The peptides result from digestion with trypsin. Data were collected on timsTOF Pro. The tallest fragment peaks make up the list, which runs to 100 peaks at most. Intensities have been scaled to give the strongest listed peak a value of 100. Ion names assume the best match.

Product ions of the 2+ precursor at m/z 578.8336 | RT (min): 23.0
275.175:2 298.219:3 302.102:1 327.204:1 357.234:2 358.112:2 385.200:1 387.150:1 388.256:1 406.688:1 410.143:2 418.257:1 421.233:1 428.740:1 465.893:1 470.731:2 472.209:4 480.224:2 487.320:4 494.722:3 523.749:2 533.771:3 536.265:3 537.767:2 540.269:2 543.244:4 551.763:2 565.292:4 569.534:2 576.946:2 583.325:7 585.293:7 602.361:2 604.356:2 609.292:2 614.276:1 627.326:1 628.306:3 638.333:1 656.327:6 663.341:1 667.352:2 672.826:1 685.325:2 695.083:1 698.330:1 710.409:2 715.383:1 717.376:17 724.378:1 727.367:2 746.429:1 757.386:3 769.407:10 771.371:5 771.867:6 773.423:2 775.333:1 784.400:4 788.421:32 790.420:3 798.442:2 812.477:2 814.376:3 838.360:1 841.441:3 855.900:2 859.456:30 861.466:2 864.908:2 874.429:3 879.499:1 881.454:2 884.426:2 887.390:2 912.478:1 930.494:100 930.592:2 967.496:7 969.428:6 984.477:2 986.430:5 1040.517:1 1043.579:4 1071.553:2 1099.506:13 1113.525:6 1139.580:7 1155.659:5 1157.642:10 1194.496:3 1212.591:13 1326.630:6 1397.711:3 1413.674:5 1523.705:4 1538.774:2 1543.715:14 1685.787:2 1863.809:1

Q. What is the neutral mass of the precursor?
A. First m/z − 1.00728, then × 2: 1155.653 Da.

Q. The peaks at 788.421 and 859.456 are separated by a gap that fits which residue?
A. Here the gap is 71.035, a match for alanine (A) with its residue mass of 71.037.

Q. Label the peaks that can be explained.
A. y3 (275.175); y4 (388.256); y5 (487.320); y6 (602.361); y7 (717.376); y8 (788.421); y9 (859.456); y10 (930.494); y11 (1043.579); b8 (769.407); y9-H2O (841.441); y10-H2O (912.478); int ADD (302.102); int IAAA (327.204)

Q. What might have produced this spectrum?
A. IIAAADDVIAGK
Estimated probability: 99%

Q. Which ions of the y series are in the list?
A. y3, y4, y5, y6, y7, y8, y9, y10 and y11.

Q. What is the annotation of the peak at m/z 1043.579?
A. m/z 1043.579 is due to y11, that is, the last 11 residues (IAAADDVIAGK), charge 1+.